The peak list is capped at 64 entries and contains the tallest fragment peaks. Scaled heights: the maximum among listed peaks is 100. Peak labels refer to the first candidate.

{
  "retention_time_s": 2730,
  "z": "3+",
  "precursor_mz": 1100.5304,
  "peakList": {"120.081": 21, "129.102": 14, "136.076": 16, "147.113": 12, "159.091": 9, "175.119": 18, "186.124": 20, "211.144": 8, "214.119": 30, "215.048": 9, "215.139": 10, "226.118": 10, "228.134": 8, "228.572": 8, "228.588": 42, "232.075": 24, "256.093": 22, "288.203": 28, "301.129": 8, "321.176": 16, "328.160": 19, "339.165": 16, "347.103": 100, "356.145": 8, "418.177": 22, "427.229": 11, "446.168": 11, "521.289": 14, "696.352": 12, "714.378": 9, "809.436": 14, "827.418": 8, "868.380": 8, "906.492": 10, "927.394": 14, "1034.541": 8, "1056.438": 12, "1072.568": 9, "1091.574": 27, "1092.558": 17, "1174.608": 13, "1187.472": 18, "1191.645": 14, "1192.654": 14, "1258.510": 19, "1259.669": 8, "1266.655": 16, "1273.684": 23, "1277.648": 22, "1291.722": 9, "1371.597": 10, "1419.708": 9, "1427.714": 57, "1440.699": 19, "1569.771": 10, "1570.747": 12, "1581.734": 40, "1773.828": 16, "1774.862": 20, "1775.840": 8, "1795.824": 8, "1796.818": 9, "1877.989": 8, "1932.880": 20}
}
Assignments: 175.119 y1; 288.203 y2; 927.394 y8; 1056.438 y9; 1187.472 y10; 1258.510 y11; 1371.597 y12; 1581.734 y14; 1795.824 y16; 1932.880 y17; 1427.714 y25^2; 232.075 b2; 347.103 b3; 446.168 b4; 356.145 internal-PEE; 696.352 internal-PEELNI; 136.076 immonium Y; 1796.818 y16+i
Suggested sequence: AC[Carbamidomethyl]DVPEELNILIHDVPLLAMEYC[Carbamidomethyl]SGGDLR, probable
Molecular formula: C142H227N37O47S3; Mass error: +0.7 ppm; Bond coverage: 13 of 28; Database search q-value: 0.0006

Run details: The specimen is from Homo sapiens. Recorded for this sample: material: stress granule immunoprecipitate; genotype: FUS wild type; treatment: anti-GFP pull-down (GFP-G3BP1); stress: sodium arsenite 0.5 mM. Digestion of the proteins employed trypsin. Instrument used: Orbitrap Exploris 480. Fragmentation used: HCD.